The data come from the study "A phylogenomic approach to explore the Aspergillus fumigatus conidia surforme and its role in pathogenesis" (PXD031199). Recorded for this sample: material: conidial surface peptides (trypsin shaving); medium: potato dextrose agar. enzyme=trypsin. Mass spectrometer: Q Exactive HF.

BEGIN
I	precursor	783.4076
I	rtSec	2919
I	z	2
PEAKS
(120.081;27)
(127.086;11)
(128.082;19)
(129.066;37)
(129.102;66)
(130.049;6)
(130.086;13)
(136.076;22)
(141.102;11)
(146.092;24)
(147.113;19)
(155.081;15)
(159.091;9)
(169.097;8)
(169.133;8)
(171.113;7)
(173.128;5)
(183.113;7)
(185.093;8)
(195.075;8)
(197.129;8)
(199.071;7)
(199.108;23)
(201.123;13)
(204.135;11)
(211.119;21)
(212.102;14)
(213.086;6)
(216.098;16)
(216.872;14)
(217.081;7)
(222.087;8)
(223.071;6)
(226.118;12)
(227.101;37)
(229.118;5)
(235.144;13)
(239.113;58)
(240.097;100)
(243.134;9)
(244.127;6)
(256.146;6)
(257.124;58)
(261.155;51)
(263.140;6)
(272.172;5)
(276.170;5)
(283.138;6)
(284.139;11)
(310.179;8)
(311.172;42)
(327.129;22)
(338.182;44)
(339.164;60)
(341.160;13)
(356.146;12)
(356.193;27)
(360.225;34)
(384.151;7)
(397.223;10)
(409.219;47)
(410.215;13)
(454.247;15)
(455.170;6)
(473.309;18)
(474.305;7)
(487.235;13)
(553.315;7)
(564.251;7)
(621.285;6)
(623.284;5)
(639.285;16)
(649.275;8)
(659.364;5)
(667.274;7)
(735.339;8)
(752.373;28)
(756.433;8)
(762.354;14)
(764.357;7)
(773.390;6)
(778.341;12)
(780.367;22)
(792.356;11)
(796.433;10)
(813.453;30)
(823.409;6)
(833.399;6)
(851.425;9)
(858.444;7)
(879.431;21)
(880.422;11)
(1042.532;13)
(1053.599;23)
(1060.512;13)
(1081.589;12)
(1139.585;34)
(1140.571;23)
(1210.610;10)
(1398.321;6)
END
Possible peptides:
- QQVAPGGDGPWLVGGK	confident
Modified residues: none | Calculated mass: 1564.7998 Da | Mass error: +0.5 ppm | Explained intensity: 55% | Backbone bonds with an ion: 11 of 15 | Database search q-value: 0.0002 | Order not shown by the fragments: G6-D8, P10-W11
Peaks accounted for:
mz,ion
127.086,int. PG-28
129.102,y1-18
130.086,y1-17
141.102,int. AP-28
147.113,y1
155.081,int. PG
159.091,Imm-W
169.097,int. AP
171.113,int. VA
204.135,y2
212.102,int. PGG
226.118,int. APG
239.113,b2-18
240.097,b2-17
244.127,y3-17
256.146,int. PW-28
257.124,b2
261.155,y3
283.138,int. APGG
284.139,int. PW
327.129,int. PGGD
338.182,b3-18
339.164,b3-17
341.160,int. GPW
356.193,b3
360.225,y4
384.151,int. PGGDG
397.223,int. PWL
409.219,b4-18
454.247,int. GPWL
473.309,y5
553.315,int. PWLVG
735.339,b8-18
756.433,y7
792.356,b9-18
796.433,y8-17
813.453,y8
1042.532,y11
1139.585,y12
1210.610,y13